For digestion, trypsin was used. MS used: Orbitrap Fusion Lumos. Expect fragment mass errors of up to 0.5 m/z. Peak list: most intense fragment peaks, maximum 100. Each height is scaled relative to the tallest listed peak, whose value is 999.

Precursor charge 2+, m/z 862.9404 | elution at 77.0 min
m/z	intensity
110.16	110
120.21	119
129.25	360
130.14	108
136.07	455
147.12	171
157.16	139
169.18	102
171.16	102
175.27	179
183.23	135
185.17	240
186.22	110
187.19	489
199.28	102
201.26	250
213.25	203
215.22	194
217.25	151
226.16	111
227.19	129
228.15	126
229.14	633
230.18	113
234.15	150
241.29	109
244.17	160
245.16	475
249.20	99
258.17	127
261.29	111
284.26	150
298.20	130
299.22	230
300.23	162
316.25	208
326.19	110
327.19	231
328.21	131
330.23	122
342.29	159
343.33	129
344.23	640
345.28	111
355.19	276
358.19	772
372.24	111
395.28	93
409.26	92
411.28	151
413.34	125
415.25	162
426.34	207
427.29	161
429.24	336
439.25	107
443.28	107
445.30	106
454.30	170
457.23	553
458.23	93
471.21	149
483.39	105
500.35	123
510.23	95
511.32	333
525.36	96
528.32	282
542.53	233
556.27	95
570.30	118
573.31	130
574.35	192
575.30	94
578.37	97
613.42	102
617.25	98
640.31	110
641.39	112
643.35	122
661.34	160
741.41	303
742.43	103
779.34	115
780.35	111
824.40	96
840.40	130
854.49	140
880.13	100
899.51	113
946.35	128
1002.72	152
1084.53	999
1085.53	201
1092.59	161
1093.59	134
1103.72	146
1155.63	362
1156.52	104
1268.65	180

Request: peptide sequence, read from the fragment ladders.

The uncharged mass of the precursor at m/z 862.9404 (2+) is 1723.866 Da.

Reading the y ions from the C-terminus, with water plus a proton (19.018) as the start:
y1 147.12: +128.10 = K/Q
y2 261.29: +114.17 = N
y4 511.32: +250.03 = perhaps H + L/I, or S + Y (order unknown)
y5 640.31: +128.99 = E
y6 741.41: +101.10 = T
y7 840.40: +98.99 = V
y9 1084.53: +244.13 = perhaps D + E, or F + P, or L/I + M, or M(+15.99) + P (order unknown)
y10 1155.63: +71.10 = A
y11 1268.65: +113.02 = L/I
Beyond the last y ion, up to the whole peptide (MH+): 456.22 = an unassigned stretch

Reading from the N-terminal end, the b series starts at a proton (1.007):
b2 229.14: +228.13 = perhaps D + L/I, or E + V, or M + P, or N + N (order unknown)
b3 358.19: +129.05 = E
b4 457.23: +99.04 = V
b5 570.30: +113.07 = L/I
b6 641.39: +71.09 = A

Reading, N- to C-terminus: [228.13 Da]EVLA[244.13 Da]VTE[250.03 Da]N(K/Q) (unresolved stretches are given as masses). L = Leu or Ile.

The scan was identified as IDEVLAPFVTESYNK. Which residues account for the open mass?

228.13 Da is ID, whose residues add up to 228.111.
244.13 Da is PF, whose residues add up to 244.121.
250.03 Da is SY, whose residues add up to 250.095.
Total: 1723.867 Da calculated, 1723.866 Da from the precursor.

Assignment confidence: 99%
Assigned peaks: y(9) 1084.53, b(3) 358.19, b(2) 229.14, b(4) 457.23, Y immonium 136.07, y(10) 1155.63, y(1)-H2O 129.25, a(4) 429.24, y(4) 511.32, y(6) 741.41, y(11) 1268.65, y(1) 147.12, y(2)-NH3 244.17, y(7) 840.40, a(3) 330.23, F immonium 120.21, b(5) 570.30, b(6) 641.39, y(2) 261.29, y(5) 640.31, b(4)-H2O 439.25, y(10) 13C 1156.52, y(6) 13C 742.43, a(6) 613.42, y(10)++ 578.37, b(4) 13C 458.23